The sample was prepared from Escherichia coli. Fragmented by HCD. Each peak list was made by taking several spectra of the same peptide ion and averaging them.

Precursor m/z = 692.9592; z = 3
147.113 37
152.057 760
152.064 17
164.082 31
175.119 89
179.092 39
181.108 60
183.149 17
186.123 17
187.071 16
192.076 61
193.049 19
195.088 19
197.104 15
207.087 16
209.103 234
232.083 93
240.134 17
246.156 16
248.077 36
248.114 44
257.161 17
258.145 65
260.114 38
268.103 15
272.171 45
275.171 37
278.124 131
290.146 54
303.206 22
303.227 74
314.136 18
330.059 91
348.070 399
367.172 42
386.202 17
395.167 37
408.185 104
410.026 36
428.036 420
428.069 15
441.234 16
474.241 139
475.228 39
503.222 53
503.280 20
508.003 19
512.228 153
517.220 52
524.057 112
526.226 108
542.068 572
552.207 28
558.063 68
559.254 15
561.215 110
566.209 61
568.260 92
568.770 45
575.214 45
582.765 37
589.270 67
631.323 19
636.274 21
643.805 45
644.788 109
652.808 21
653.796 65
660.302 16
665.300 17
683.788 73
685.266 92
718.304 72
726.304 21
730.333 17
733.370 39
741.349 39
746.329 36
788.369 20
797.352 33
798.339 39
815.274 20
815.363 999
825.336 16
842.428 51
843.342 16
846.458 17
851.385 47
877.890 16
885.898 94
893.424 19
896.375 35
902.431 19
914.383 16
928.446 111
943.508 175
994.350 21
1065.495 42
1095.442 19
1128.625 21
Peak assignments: y7 (815.36); b2 (209.10); y4 (474.24); b3-H3PO4 (278.12); y8 (928.45); b10-H3PO4++ (526.23); y7++ (408.19); y16-H3PO4++ (885.90); y10-NH3++ (568.26); y1 (175.12); y6 (718.30); y5 (589.27); b10-H2O++ (566.21); a2 (181.11); y15++ (851.39); b10++ (575.21); y10-NH3++ M+1 (568.77); y7-NH3 (798.34); b11-H3PO4++ (582.77); b4-H2O++ (248.08); y7-H2O (797.35); b9-H2O (994.35); y13-H2O++ (730.33); b9-H3PO4 (914.38); parent-H3PO4+++ (660.30); y2 (246.16)
Shortlist: {"AHS(ph)HSHTSSHLPEDNNAR": "tentative", "AHSHSHT(ph)SSHLPEDNNAR": "speculative", "AHSHSHTS(ph)SHLPEDNNAR": "speculative", "AHSHSHTSS(ph)HLPEDNNAR": "speculative"}